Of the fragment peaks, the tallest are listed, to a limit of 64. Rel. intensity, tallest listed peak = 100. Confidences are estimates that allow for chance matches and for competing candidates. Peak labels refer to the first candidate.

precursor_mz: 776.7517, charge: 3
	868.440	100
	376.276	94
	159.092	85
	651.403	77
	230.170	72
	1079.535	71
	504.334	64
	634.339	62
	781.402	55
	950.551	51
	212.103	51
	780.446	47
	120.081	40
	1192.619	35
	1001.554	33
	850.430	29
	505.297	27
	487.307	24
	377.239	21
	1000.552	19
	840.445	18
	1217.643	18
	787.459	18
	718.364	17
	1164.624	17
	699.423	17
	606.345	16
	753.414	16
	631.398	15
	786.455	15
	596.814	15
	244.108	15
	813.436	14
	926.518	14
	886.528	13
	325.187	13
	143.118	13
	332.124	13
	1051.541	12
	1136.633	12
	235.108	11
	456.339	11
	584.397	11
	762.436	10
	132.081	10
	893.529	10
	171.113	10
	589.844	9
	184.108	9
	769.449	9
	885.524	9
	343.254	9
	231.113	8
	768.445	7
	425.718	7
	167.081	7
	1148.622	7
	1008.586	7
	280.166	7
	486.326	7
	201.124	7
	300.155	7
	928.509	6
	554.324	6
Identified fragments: 376.276 -> y1 | 504.334 -> y2 | 651.403 -> y3 | 780.446 -> y4 | 893.529 -> y5 | 950.551 -> y6 | 1136.633 -> y7 | 377.239 -> b1 | 505.297 -> b2 | 634.339 -> b3 | 781.402 -> b4 | 868.440 -> b5 | 1079.535 -> b7 | 1192.619 -> b8 | 486.326 -> y2-H2O | 487.307 -> y2-NH3 | 762.436 -> y4-H2O | 850.430 -> b5-H2O | 606.345 -> a3 | 753.414 -> a4 | 840.445 -> a5 | 1051.541 -> a7 | 1164.624 -> precursor²⁺ | 143.118 -> int(GL-CO) | 171.113 -> int(GL) | 184.108 -> int(PN-CO) | 212.103 -> int(PN) | 235.108 -> int(FS) | 244.108 -> int(WG) | 300.155 -> int(GLE) | 325.187 -> int(PNL) | 120.081 -> immonium F | 159.092 -> immonium W | 230.170 -> whole tag
ID: [TMT6plex]-FQEFSPNLWGLEFQK[TMT6plex]
Estimated confidence: 0.99
Explained intensity: 77%
Backbone bonds with an ion: 13 of 14
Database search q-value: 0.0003
Residues whose order the peaks leave open: P6-N7

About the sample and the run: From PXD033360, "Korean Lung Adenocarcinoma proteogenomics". The origin of the sample is Homo sapiens. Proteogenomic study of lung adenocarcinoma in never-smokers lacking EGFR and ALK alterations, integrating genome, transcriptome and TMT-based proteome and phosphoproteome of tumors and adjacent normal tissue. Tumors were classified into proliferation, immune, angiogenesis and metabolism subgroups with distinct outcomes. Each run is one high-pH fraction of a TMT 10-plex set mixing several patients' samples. Recorded for this sample: material: lung tissue; clinical group: never-smoker lung adenocarcinoma without EGFR or ALK alteration; extract: tryptic peptides, high-pH reversed-phase fraction, global proteome; fraction: 18. Digestion was done with trypsin. The fragmentation method was HCD, and the measurements were made on Q Exactive.